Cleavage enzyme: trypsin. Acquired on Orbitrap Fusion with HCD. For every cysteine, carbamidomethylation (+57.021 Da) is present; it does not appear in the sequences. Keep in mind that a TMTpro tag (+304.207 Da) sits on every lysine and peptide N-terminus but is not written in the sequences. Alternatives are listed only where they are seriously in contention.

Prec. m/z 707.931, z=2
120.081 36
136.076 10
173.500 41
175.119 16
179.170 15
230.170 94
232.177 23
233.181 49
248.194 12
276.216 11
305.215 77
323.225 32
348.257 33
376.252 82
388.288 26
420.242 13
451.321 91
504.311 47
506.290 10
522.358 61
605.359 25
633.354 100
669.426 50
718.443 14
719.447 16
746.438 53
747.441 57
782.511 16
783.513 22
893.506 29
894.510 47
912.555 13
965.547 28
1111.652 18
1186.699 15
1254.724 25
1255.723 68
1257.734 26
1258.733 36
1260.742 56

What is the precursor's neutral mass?
The m/z less the proton mass (1.00728), all multiplied by 2, is 1413.847 Da.

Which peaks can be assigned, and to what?
451.321 is y_1 +K; 522.358 is y_2 +A; 669.426 is y_3 +F; 782.511 is y_4 +I; 376.252 is b_1 +A; 504.311 is b_2 +Q; 633.354 is b_3 +E; 746.438 is b_4 +I; 893.506 is b_5 +F; 348.257 is a_1; 605.359 is a_3; 718.443 is a_4; 120.081 is F immonium; 305.215 is whole tag

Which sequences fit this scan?
AQEIFAK
Estimated confidence: 99%

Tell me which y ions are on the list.
y1, y2, y3 and y4.

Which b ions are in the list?
b1, b2, b3, b4 and b5.

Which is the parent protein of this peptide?
Voltage-dependent calcium channel subunit alpha-2/delta-1 (Cacna2d1, P54290), residues 368 to 374.